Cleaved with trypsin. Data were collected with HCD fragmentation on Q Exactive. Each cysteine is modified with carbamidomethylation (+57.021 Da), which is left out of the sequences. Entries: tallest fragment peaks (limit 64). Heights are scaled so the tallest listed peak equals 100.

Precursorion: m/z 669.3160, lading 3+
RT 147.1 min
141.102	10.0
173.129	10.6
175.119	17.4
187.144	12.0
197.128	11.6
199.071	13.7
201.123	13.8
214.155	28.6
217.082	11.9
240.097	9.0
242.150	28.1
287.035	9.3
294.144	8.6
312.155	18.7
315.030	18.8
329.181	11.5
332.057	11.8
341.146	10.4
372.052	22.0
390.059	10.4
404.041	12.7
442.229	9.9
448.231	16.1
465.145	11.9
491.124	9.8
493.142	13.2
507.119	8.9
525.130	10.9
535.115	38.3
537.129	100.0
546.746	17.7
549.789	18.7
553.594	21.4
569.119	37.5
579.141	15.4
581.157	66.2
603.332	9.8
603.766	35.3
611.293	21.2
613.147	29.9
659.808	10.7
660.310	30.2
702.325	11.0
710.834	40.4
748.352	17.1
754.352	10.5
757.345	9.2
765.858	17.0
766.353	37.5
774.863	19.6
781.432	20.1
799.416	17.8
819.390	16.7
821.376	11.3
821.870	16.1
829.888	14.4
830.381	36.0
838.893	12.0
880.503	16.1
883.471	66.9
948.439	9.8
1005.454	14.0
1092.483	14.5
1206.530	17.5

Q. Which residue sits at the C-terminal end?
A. Arginine (R).

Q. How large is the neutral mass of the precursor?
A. Taking the proton mass 1.00728 off the m/z and then multiplying by 3 gives 2004.926 Da.

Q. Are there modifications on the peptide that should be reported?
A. The answer is no.

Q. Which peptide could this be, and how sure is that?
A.
#1 ESIQQTLNSGEAHYWSR | 99%

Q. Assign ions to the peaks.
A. 175.119 is y1 | 448.231 is y3 | 611.293 is y4 | 748.352 is y5 | 819.390 is y6 | 948.439 is y7 | 1005.454 is y8 | 1092.483 is y9 | 546.746 is y9++ | 1206.530 is y10 | 603.766 is y10++ | 660.310 is y11++ | 710.834 is y12++ | 774.863 is y13++ | 838.893 is y14++ | 217.082 is b2 | 702.325 is y12-NH3++ | 765.858 is y13-H2O++ | 766.353 is y13-NH3++ | 829.888 is y14-H2O++ | 830.381 is y14-NH3++ | 199.071 is b2-H2O | 312.155 is b3-H2O | 329.181 is internal SIQ